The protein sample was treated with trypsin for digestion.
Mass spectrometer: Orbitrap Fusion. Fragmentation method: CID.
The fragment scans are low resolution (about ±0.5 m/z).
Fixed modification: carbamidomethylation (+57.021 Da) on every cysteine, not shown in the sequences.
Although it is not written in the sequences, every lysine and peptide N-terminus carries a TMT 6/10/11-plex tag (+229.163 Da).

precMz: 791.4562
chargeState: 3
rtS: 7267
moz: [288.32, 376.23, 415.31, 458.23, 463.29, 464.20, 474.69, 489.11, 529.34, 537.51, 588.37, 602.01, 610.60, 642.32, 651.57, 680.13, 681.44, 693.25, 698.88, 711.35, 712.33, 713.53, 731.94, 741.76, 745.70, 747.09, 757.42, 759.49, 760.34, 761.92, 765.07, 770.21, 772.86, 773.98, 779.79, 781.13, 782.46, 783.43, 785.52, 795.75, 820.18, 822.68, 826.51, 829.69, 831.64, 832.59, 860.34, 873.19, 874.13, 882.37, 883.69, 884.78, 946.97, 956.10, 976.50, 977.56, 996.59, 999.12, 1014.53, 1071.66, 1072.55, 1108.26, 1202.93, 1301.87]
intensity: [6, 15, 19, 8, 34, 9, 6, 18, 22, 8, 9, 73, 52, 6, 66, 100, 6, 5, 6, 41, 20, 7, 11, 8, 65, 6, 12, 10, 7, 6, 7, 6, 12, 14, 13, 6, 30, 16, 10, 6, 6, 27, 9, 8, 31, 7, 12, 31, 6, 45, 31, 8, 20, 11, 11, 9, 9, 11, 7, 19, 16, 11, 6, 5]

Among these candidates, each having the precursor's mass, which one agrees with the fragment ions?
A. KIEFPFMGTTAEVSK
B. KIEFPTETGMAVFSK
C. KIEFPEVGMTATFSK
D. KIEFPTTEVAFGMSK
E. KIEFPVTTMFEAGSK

Answer: C (KIEFPEVGMTATFSK). Matched b and y ions by option: 11 for A, 13 for B, 25 for C, 11 for D and 11 for E.

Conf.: 0.99
Matched peaks:
- b8^2+, 680.13
- b6^2+, 602.01
- b7^2+, 651.57
- b9^2+, 745.70
- y3, 610.60
- b12^2+, 882.37
- y4, 711.35
- y2, 463.29
- b12-H2O^2+, 873.19
- b11^2+, 831.64
- y6, 883.69
- y5, 782.46
- b11-H2O^2+, 822.68
- y4 isotope, 712.33
- b13-NH3^2+ or b13-H2O^2+, 946.97
- b3^2+, 415.31
- y8, 1071.66
- b4^2+, 489.11
- y5 isotope, 783.43
- y8 isotope, 1072.55
- y1, 376.23
- y12^2+, 772.86
- b4, 976.50
- b14^2+, 999.12
- prec-H2O^3+, 785.52
- y2 isotope, 464.20
- y7-H2O, 996.59
- y6 isotope, 884.78
- b5^2+, 537.51
- b3, 829.69
- y7, 1014.53
- y11^2+, 698.88
- b6, 1202.93
- b7, 1301.87